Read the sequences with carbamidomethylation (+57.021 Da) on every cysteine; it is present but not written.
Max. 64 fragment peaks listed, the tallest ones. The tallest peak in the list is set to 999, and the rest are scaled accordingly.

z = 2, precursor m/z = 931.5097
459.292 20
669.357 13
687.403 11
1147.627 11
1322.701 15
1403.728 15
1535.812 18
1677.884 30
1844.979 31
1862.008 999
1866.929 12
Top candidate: LAAAGGVEHQQLLDLAQK
Estimated confidence: 0.90
Mods: none
Elemental formula: C81H136N24O26
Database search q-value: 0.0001
Organism: Mus musculus
Order not shown by the fragments: L1-A2, G5-V7, H9-L12, L13-D14, L15-K18
Fragment ions: 459.292 [y4] | 669.357 [b8] | 687.403 [y6] | 1322.701 [y11] | 1403.728 [b14] | 1535.812 [y14] | 1677.884 [y16] | 1862.008 [parent]

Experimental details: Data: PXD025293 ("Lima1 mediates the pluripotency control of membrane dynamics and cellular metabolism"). In terms of species, the sample is from Mus musculus. Experimental condition: treatment: proximity-dependent biotinylation of Lima1 interactors; extract: anti-biotin antibody enrichment of biotinylated peptides. Enzyme: trypsin. The instrument in this experiment was timsTOF Pro. Note that fragments of known charge are reported as if singly charged.